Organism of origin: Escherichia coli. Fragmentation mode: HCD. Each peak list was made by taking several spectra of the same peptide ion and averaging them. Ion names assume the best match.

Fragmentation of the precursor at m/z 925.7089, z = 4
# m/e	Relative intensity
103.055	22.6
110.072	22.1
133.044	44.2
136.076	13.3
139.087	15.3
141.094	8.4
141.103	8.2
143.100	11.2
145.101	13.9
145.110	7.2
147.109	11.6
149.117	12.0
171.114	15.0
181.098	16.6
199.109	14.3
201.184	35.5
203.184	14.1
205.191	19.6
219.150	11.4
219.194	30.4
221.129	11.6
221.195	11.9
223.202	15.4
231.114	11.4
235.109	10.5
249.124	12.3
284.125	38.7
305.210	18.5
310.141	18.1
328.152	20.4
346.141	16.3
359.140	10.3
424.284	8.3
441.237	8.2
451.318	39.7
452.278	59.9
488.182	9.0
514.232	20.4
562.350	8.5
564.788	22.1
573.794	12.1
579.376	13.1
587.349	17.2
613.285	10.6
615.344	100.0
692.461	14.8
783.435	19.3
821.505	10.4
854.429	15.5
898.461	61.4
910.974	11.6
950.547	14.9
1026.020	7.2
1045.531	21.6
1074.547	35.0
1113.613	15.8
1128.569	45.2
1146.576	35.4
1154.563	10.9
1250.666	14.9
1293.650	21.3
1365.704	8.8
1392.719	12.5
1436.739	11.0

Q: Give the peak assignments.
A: 451.318 -> y1 +K(itraq8), 579.376 -> y2 +Q, 692.461 -> y3 +L, 821.505 -> y4 +E, 950.547 -> y5 +E, 1113.613 -> y6 +Y, 1250.666 -> y7 +H, 1365.704 -> y8 +D, 1436.739 -> y9 +A, 854.429 -> y12 2+ +GDV, 910.974 -> y13 2+ +L, 1026.020 -> y15 2+ +TE, 1074.547 -> y16 2+ +P, 1154.563 -> y17 2+ +C(cam), 452.278 -> b1 +(itraq8)-F, 615.344 -> b2 +Y, 783.435 -> b4 +PA, 898.461 -> b5 +D, 1045.531 -> b6 +F, 1146.576 -> b7 +T, 1293.650 -> b8 +F, 1392.719 -> b9 +V, 562.350 -> y2-NH3, 1128.569 -> b7-H2O, 424.284 -> a1, 587.349 -> a2, 171.114 -> int LG, 181.098 -> int PT-H2O, 199.109 -> int PT, 221.129 -> int FT-CO, 231.114 -> int FT-H2O, 249.124 -> int FT, 284.125 -> int PAD, 310.141 -> int PTE-H2O, 328.152 -> int PTE, 359.140 -> int C(cam)PT, 441.237 -> int PTEL, 488.182 -> int C(cam)PTE, 613.285 -> int PTELGD, 110.072 -> imm. H, 133.044 -> imm. C(cam), 136.076 -> imm. Y, 305.210 -> cleaved tag

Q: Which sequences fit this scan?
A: (itraq8)-FYPADFTFVC(cam)PTELGDVADHYEELQK(itraq8)
Assignment confidence: very strong

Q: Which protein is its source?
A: Alkyl hydroperoxide reductase C (ahpC, P0AE08), residues 38 to 63.

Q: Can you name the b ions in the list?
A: b1, b2, b4, b5, b6, b7, b8 and b9.

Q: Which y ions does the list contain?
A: y1, y2, y3, y4, y5, y6, y7, y8, y9, y12, y13, y15, y16 and y17.

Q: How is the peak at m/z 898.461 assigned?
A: The ion at m/z 898.461 is b5, corresponding to the first 5 residues (FYPAD), charge 1+.